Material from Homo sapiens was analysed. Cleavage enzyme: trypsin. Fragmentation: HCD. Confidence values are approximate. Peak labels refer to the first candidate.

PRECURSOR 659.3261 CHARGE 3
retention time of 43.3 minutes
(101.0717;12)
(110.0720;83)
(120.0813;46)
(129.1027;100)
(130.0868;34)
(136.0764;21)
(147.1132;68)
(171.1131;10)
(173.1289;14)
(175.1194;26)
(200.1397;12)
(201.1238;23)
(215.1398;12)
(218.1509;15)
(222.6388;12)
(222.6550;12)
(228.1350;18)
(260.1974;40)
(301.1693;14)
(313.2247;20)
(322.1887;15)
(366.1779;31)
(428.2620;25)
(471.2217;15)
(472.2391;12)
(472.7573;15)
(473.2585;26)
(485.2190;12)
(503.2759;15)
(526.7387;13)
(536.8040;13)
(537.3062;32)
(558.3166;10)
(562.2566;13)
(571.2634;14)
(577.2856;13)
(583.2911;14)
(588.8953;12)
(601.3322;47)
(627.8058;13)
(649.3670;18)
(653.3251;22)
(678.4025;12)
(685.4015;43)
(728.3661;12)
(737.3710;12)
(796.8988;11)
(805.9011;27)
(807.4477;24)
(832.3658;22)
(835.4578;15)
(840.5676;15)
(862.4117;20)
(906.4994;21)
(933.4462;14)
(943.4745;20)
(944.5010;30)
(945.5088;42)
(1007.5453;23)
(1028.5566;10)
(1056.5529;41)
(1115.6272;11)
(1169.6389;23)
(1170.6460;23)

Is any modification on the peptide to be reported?
No modification to report.

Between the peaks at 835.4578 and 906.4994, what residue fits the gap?
The spacing comes out at 71.0416. That corresponds to alanine (A), residue mass 71.0371.

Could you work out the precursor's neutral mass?
Multiplying (m/z − 1.00728) by 3 gives a neutral mass of 1974.956 Da.

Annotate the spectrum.
147.1132: y1 | 218.1509: y2 | 835.4578: y7 | 906.4994: y8 | 1007.5453: y9 | 737.3710: y14^2 | 805.9011: y15^2 | 583.2911: y16^3 | 366.1779: b3 | 832.3658: b8 | 485.2190: b9^2 | 571.2634: b11^2 | 627.8058: b12^2 | 129.1027: y1-H2O | 130.0868: y1-NH3 | 200.1397: y2-H2O | 728.3661: y14-H2O^2 | 796.8988: y15-H2O^2 | 526.7387: b10-H2O^2 | 562.2566: b11-H2O^2 | 201.1238: a2 | 653.3251: p-H2O^3 | 110.0720: H immonium | 120.0813: F immonium

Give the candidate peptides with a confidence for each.
DLHHGSNAHTALVEEFAK (high)